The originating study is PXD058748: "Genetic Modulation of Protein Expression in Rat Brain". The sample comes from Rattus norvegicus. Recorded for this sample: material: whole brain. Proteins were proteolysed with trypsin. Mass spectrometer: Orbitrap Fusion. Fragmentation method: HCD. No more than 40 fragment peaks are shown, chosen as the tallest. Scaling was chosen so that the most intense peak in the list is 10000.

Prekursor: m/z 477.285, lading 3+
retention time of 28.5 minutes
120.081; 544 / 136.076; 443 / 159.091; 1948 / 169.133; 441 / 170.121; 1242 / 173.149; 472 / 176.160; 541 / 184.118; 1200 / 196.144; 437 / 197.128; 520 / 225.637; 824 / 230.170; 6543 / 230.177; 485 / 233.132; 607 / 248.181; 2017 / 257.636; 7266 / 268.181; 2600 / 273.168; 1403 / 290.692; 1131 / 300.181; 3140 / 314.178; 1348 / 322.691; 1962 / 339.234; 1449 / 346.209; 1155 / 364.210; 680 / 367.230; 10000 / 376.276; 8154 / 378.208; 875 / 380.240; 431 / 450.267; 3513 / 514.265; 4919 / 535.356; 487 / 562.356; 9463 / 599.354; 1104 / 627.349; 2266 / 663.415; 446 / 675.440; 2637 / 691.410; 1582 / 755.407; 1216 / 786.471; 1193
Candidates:
1. [TMT6plex]-HM[Oxidation]LQIWK[TMT6plex] [highly likely]
2. [TMT6plex]-HM[Oxidation]LQLWK[TMT6plex] [less likely]
I/L variants: identical fragment masses.
PTMs: a TMT 6/10/11-plex tag on the N-terminus, oxidation on M2 and a TMT 6/10/11-plex tag on K7 | Monoisotopic mass: 1428.8317 Da | Matched intensity: 77% | Cleavages seen: 6 of 6 | Measured neutral mass: 1428.833 Da | Order not shown by the fragments: none
Labelled peaks, assuming the first:
159.091: immonium W
184.118: b1 2+
230.170: whole tag
257.636: b2 2+
273.168: y2-NH3 2+
314.178: b3 2+
339.234: a1
367.230: b1
376.276: y1
378.208: b4 2+
450.267: b2-CH4SO
514.265: b2
562.356: y2
599.354: a3
627.349: b3
675.440: y3
691.410: b4-CH4SO
755.407: b4
786.471: y4-NH3